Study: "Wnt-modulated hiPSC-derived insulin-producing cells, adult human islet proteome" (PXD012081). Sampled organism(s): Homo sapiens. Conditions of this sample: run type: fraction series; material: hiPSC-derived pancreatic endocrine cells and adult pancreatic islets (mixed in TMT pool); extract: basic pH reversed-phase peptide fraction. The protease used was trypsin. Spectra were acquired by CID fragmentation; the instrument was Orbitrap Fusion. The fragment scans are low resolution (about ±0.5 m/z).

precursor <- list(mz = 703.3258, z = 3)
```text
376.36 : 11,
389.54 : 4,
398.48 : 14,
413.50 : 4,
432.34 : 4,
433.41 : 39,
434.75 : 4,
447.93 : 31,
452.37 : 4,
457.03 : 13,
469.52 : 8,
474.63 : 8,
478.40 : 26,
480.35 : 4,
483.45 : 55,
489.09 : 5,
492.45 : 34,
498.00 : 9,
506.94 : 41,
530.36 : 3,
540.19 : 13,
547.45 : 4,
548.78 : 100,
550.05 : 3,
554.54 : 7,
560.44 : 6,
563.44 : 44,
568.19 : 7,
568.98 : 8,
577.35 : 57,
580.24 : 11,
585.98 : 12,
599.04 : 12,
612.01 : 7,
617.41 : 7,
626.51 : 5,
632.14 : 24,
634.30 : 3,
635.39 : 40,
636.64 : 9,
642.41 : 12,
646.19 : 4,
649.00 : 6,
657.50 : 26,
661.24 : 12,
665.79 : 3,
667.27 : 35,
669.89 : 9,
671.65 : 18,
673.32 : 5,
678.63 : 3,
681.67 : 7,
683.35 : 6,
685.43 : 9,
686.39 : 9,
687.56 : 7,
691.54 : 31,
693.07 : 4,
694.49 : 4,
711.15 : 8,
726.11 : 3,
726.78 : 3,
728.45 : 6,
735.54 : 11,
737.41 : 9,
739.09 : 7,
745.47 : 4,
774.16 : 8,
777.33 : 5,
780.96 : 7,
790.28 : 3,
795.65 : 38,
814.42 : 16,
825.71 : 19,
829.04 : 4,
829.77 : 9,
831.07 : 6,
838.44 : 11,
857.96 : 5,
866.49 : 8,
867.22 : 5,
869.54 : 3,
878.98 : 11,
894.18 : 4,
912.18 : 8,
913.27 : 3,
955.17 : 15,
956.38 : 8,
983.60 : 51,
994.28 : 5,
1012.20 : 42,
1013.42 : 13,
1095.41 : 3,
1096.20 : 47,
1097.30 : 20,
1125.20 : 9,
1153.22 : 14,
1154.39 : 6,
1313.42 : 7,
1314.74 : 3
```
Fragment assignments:
y1: 376.36
y5(2+): 398.48
y2: 433.41
y6(2+): 478.40
b7-H2O(2+): 483.45
b7(2+): 492.45
y7-H2O(2+): 498.00
y7(2+): 506.94
b8(2+): 548.78
y8(2+): 563.44
b9(2+): 577.35
y9(2+): 599.04
y4-H2O: 617.41
y4: 635.39
y10(2+): 642.41
b10(2+): 657.50
b11(2+): 737.41
y5: 795.65
b13(2+): 838.44
b7: 983.60
Candidates, best first:
1. (tmt)-ASC(cam)YNSALGC(cam)C(cam)SDGK(tmt) (prob. 0.99)
Formula: C79[13C]8H140N22[15N]2O30S3
Calculated monoisotopic mass: 2106.9538 Da
Mass error: +0.8 ppm
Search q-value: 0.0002
Source protein: Agrin (AGRN, O00468)
Location: 1103-1117
Precursor neutral mass: 2106.956 Da